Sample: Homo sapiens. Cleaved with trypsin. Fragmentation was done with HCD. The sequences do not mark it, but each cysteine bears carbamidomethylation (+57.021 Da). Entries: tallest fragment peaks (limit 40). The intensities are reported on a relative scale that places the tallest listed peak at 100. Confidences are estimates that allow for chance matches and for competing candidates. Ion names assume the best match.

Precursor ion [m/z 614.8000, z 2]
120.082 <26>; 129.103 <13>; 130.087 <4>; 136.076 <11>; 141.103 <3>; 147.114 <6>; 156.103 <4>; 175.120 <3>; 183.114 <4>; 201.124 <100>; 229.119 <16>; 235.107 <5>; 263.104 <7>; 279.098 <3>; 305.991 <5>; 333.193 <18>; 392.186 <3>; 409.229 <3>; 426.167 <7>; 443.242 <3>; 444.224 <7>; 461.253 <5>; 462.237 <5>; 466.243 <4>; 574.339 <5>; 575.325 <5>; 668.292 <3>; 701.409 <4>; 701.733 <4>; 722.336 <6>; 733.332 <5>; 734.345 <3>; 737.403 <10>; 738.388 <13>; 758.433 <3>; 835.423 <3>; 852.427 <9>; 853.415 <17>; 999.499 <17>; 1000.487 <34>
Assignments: 120.082 = Imm-F, 129.103 = y1-H2O, 130.087 = y1-NH3, 136.076 = Imm-Y, 147.114 = y1, 201.124 = a2, 229.119 = b2, 235.107 = internal FD-CO, 263.104 = internal FD, 279.098 = internal DY, 333.193 = y2, 392.186 = internal DYI, 426.167 = internal FDY, 444.224 = y3-H2O, 462.237 = y3, 575.325 = y4, 738.388 = y5, 853.415 = y6, 1000.487 = y7
Possible identities: {"DIFDYIQ(deam)WK": 0.95, "DIFDYIQWK isolated at M+1": 0.05}
Share of listed intensity explained: 74%
Cleavages seen: 7 of 8
Taxon: Homo sapiens
Observed mass: 1227.585 Da
Stretches of unproven order: D1-I2